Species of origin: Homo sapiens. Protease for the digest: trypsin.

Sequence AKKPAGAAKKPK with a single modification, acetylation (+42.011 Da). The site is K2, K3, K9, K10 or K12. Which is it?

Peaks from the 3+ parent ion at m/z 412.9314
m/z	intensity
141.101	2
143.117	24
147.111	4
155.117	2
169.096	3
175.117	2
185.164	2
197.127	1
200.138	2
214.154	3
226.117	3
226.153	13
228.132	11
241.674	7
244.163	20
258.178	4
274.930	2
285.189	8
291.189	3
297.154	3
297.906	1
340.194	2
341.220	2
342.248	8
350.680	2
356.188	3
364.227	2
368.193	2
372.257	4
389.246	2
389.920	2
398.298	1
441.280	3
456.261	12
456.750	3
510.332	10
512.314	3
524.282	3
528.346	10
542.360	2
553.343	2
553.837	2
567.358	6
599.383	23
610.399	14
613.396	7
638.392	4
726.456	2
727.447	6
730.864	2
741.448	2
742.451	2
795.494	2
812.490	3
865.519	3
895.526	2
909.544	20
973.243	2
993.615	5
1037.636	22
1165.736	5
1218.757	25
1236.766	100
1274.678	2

Modification site K9, peptide AKKPAGAAK(+42.01)KPK. There is a fit between y3 at 372.257 and b9 at 865.519 and K9, and none between y3 at 372.257 and b9 at 865.519 and K10. K9 accounts for y1 at 147.111, y2 at 244.163 and b10 at 993.615, which K12 cannot do. Localization to K9 is in line with y5 at 613.396, y8 at 812.490 and y9 at 909.544; localization to K3 is not.

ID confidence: 90%
Marked peaks:
y1	147.111
y2	244.163
y3	372.257
y4	542.360
y5	613.396
y7	741.448
y8	812.490
y9	909.544
y10	1037.636
y11	1165.736
y11 3+	389.246
b2	200.138
b6	553.343
b9	865.519
b10	993.615
y2-H2O	226.153
prec	1236.766
internal PAG	226.117
internal PAGA	297.154
internal PAGAA	368.193
internal AAK(+42.01)K	441.280
immonium K(ac)	143.117